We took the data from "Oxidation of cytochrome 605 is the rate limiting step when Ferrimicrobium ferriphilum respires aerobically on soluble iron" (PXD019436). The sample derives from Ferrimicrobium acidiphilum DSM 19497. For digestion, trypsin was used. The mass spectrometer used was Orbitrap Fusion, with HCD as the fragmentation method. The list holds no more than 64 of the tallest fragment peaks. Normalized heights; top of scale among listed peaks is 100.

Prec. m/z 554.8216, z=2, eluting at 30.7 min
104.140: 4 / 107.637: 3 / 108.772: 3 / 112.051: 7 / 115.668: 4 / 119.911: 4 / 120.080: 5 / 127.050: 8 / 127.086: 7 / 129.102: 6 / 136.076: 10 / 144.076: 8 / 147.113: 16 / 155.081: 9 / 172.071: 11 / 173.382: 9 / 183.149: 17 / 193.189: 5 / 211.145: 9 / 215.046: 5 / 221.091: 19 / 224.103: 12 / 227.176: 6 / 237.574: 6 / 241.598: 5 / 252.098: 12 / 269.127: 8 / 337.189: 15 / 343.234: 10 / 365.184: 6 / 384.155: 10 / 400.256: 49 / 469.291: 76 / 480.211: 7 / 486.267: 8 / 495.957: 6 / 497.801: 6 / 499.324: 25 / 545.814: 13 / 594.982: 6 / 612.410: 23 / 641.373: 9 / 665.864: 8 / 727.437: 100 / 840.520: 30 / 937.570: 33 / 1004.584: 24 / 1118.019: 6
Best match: NGPIDLVGPVK, probability 0.99
Mods: none; Chemical formula: C50H85N13O15; Calculated mass: 1107.6288 Da; Mass error: -0.1 ppm; Backbone bonds with an ion: 9 of 10; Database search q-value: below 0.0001; Precursor neutral mass: 1107.629 Da
Peak identities:
104.140: 4 = none / 107.637: 3 = none / 108.772: 3 = none / 112.051: 7 = none / 115.668: 4 = none / 119.911: 4 = none / 120.080: 5 = none / 127.050: 8 = none / 127.086: 7 = internal-GP-28 / 129.102: 6 = y1-18 / 136.076: 10 = none / 144.076: 8 = a2 / 147.113: 16 = y1 / 155.081: 9 = internal-GP / 172.071: 11 = b2 / 173.382: 9 = none / 183.149: 17 = internal-PI-28 / 193.189: 5 = none / 211.145: 9 = internal-PI / 215.046: 5 = none / 221.091: 19 = none / 224.103: 12 = none / 227.176: 6 = none / 237.574: 6 = none / 241.598: 5 = none / 252.098: 12 = b3-17 / 269.127: 8 = b3 / 337.189: 15 = none / 343.234: 10 = y3 / 365.184: 6 = b4-17 / 384.155: 10 = none / 400.256: 49 = y4 / 469.291: 76 = y9(2+) / 480.211: 7 = b5-17 / 486.267: 8 = none / 495.957: 6 = none / 497.801: 6 = y10(2+) / 499.324: 25 = y5 / 545.814: 13 = prec-18(2+) / 594.982: 6 = none / 612.410: 23 = y6 / 641.373: 9 = none / 665.864: 8 = none / 727.437: 100 = y7 / 840.520: 30 = y8 / 937.570: 33 = y9 / 1004.584: 24 = none / 1118.019: 6 = none